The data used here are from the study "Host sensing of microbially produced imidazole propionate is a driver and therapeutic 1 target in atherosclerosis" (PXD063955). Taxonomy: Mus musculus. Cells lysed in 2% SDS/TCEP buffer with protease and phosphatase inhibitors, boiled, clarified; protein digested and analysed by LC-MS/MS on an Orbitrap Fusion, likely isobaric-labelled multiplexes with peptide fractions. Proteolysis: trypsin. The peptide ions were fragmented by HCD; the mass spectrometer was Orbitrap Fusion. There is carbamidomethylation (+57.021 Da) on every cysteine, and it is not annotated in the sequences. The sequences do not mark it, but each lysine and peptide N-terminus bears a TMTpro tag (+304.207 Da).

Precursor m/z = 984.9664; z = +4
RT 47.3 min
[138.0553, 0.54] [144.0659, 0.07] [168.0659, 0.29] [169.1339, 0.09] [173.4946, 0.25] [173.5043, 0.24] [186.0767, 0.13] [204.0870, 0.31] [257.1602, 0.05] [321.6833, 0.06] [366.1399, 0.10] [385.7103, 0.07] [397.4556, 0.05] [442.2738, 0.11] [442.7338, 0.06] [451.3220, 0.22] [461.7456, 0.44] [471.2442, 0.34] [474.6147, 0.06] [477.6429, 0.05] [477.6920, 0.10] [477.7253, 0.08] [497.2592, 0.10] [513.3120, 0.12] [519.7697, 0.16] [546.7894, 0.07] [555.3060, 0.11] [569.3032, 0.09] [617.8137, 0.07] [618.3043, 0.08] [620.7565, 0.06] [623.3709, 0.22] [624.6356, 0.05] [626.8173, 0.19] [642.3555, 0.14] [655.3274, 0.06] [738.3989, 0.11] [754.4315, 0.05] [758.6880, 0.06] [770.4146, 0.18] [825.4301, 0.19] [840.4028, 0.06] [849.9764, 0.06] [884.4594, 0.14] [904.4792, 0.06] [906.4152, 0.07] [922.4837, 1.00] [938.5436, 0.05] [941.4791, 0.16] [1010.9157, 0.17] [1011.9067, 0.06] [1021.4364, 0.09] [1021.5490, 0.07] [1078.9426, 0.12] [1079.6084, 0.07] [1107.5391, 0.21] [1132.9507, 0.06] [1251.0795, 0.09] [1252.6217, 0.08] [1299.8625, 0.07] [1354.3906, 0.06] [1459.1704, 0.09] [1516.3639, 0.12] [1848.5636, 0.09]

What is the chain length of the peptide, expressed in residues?
34 residues long.

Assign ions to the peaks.
| m/z | ion |
|---|---|
| 257.16 | b2^2 |
| 321.68 | b3^2 |
| 385.71 | b4^2 |
| 442.27 | b1 |
| 442.73 | b5^2 |
| 451.32 | y1 |
| 461.75 | y6^2 |
| 471.24 | b6^2 |
| 513.31 | b2 |
| 519.77 | b7^2 |
| 569.30 | b8^2 |
| 617.81 | b9-H2O^2 |
| 618.30 | b9-NH3^2 |
| 623.37 | y3 |
| 626.82 | b9^2 |
| 642.36 | b3 |
| 655.33 | b10^2 |
| 738.40 | y4 |
| 770.41 | b4 |
| 825.43 | y5 |
| 884.46 | b5 |
| 904.48 | y6-H2O |
| 922.48 | y6 |
| 941.48 | b6 |
| 1021.55 | y7 |
| 1107.54 | y20^2 |
| 1251.08 | b22^2 |
| 1252.62 | b9 |

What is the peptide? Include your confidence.
HAEQNGPVDGQGDNPGSQAAEHGADTAVPSDGDK [confident, 99%]

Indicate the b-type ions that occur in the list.
b1, b2, b3, b4, b5, b6, b7, b8, b9, b10 and b22.

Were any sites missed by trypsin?
Missed sites: 0.

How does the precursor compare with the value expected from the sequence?
The deviation from the calculated m/z of 984.9674 is -1.0 ppm.

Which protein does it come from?
Heat shock 70 kDa protein 4 (Hspa4, Q61316), residues 800 to 833.